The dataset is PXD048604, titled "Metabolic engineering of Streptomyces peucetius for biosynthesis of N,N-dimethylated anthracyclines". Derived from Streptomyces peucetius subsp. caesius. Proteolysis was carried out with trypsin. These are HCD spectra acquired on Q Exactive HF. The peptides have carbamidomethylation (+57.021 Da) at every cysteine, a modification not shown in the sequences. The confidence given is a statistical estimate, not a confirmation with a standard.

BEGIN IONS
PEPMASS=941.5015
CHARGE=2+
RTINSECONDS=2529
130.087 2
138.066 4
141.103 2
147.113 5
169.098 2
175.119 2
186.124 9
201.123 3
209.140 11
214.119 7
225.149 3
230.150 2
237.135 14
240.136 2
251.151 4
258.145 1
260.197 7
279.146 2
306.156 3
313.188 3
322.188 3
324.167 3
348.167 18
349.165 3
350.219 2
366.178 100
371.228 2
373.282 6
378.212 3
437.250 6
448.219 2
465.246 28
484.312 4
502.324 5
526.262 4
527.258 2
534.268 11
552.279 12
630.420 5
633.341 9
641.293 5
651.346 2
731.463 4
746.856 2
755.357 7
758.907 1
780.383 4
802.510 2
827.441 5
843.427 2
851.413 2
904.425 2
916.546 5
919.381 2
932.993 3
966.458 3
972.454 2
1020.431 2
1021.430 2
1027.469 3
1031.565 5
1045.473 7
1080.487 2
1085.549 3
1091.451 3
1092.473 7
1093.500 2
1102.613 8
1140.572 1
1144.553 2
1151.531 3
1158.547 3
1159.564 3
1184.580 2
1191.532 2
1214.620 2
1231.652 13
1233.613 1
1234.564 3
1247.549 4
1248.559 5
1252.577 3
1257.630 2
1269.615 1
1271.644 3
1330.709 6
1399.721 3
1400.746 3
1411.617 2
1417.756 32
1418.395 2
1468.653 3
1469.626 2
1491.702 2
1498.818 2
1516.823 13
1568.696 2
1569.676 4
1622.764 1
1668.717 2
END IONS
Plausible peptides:
  DLHVSVEADNATKEILK, 99%
Mods: none
Chemical formula: C81H136N22O29
Calculated mass: 1880.9844 Da
Precursor error: +2.2 ppm
Backbone bonds with an ion: 15 of 16
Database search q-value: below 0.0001
Order taken from the database: D1-L2
Peak identities: 130.087: y1-NH3 | 147.113: y1 | 201.123: a2 | 209.140: int(HV-CO) | 230.150: int(TK) | 237.135: int(HV) | 240.136: int(KE-H2O) | 251.151: int(LH) | 258.145: int(KE) | 260.197: y2 | 306.156: int(HVS-H2O) | 324.167: int(HVS) | 348.167: b3-H2O | 350.219: int(LHV) | 366.178: b3 | 371.228: int(KEI) | 373.282: y3 | 437.250: a4 | 465.246: b4 | 484.312: y4-H2O | 502.324: y4 | 534.268: b5-H2O | 552.279: b5 | 630.420: y5 | 633.341: b6-H2O | 651.346: b6 | 731.463: y6 | 746.856: b14-NH3++ | 755.357: b14++ | 758.907: y14++ | 780.383: b7 | 802.510: y7 | 827.441: y15++ | 851.413: b8 | 916.546: y8 | 932.993: precursor-NH3++ | 966.458: b9 | 1031.565: y9 | 1080.487: b10 | 1102.613: y10 | 1151.531: b11 | 1214.620: y11-NH3 | 1231.652: y11 | 1234.564: b12-H2O | 1252.577: b12 | 1330.709: y12 | 1400.746: y13-NH3 | 1417.756: y13 | 1491.702: b14-H2O | 1498.818: y14-H2O | 1516.823: y14
Another precursor seems to contribute: NVVTGYGVATYDDYTSR, 2+, precursor 940.94. Ions: 175.119: y1 | 214.119: b2 | 313.188: b3 | 526.262: y4 | 641.293: y5 | 919.381: y7 | 1020.431: y8 | 1247.549: y11 | 1568.696: y14